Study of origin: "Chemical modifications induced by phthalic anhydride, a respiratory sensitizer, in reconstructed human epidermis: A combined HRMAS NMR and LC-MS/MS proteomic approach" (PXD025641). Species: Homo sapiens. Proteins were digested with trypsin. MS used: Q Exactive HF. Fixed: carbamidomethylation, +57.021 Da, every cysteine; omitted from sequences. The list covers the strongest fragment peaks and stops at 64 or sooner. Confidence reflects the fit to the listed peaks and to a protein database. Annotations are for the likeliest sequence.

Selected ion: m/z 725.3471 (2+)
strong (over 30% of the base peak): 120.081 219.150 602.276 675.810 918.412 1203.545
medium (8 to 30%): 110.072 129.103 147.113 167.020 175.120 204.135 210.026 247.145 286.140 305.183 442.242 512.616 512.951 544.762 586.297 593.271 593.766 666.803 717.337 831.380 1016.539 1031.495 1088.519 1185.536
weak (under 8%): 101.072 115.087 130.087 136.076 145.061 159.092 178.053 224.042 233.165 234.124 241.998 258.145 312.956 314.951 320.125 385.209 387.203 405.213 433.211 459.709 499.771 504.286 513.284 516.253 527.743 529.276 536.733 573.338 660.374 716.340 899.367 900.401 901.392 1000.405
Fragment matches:
* 147.11 = y1
* 204.14 = y2
* 305.18 = y3
* 442.24 = y4
* 529.28 = y5
* 586.30 = y6
* 717.34 = y7
* 831.38 = y8
* 918.41 = y9
* 459.71 = y9^2+
* 1031.50 = y10
* 516.25 = y10^2+
* 1088.52 = y11
* 544.76 = y11^2+
* 1203.55 = y12
* 602.28 = y12^2+
* 675.81 = y13^2+
* 247.15 = b2
* 129.10 = y1-18
* 130.09 = y1-17
* 900.40 = y9-18
* 901.39 = y9-17
* 1185.54 = y12-18
* 593.27 = y12-18^2+
* 593.77 = y12-17^2+
* 666.80 = y13-18^2+
* 219.15 = a2
* 716.34 = p-18^2+
* 145.06 = int(GS)
* 258.15 = int(GLS)
* 286.14 = int(N[Deamidated]GL)
* 320.13 = int(FN[Deamidated]G)
* 433.21 = int(FN[Deamidated]GL)
* 110.07 = immonium H
* 120.08 = immonium F
Matches:
#1 VFN[Deamidated]GLSNMGSHTGK 99%
PTMs: deamidation on N3 | Calculated monoisotopic mass: 1448.6718 Da | Mass error: +5.4 ppm | Share of listed intensity explained: 76% | Cleavages seen: 13 of 13 | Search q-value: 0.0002 | From protein: Suprabasin (SBSN, Q6UWP8) | Residues: 68-81 | Species: Homo sapiens | Observed mass: 1448.680 Da | Order not fixed by the main ion series: none